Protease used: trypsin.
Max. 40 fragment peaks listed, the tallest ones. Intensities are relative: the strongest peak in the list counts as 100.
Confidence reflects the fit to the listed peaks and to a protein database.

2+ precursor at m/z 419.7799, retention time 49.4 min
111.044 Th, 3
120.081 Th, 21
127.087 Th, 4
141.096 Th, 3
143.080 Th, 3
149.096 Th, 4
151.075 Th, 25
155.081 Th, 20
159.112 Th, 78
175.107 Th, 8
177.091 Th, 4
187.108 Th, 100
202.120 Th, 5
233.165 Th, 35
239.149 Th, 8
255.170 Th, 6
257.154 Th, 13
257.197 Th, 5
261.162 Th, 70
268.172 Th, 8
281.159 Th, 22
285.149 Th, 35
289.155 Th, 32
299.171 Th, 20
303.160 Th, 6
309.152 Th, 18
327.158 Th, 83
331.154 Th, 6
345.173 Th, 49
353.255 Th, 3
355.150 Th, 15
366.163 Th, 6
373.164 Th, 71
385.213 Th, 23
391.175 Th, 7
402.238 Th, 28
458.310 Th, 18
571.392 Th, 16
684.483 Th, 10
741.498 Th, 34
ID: PGLILVAR, probability 35%; else PGLIIVAR, probability 35%
I/L variants: identical fragment masses.
Observed mass: 837.545 Da
Assigned peaks for the first candidate: 741.498 is y7, 155.081 is b2, 458.310 is y4, 571.392 is y5, 684.483 is y6, 127.087 is a2